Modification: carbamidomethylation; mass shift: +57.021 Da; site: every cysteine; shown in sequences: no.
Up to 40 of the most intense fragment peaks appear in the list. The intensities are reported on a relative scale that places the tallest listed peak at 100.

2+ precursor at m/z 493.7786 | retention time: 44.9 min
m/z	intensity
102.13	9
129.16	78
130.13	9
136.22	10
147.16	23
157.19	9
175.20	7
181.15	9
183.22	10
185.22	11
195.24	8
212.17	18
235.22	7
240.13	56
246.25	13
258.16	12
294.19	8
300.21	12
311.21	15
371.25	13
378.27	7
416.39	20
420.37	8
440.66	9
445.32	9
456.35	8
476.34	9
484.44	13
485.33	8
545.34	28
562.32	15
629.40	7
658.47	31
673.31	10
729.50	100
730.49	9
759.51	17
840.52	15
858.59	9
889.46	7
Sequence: [+42.0106]-SQAIEGLVK
Probability: 0.75
Competing matches: other (confidence 0.25)
Identified fragments:
102.13	9	a1
129.16	78	y1-H2O
130.13	9	?
136.22	10	?
147.16	23	y1
157.19	9	?
175.20	7	?
181.15	9	?
183.22	10	?
185.22	11	?
195.24	8	?
212.17	18	?
235.22	7	?
240.13	56	b2-H2O
246.25	13	y2
258.16	12	b2
294.19	8	?
300.21	12	?
311.21	15	b3-H2O
371.25	13	?
378.27	7	?
416.39	20	y4
420.37	8	?
440.66	9	?
445.32	9	?
456.35	8	?
476.34	9	?
484.44	13	?
485.33	8	?
545.34	28	y5
562.32	15	?
629.40	7	?
658.47	31	y6
673.31	10	?
729.50	100	y7
730.49	9	y7 M+1
759.51	17	?
840.52	15	b8
858.59	9	?
889.46	7	?

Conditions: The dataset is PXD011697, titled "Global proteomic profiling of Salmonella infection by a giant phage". Recorded for this sample: organism: Salmonella enterica serovar Typhimurium; material: cells; medium: M9CA medium with glucose. Cleaved with trypsin. The experiment used Orbitrap Fusion Lumos as its mass spectrometer. Expect fragment mass errors of up to 0.5 m/z.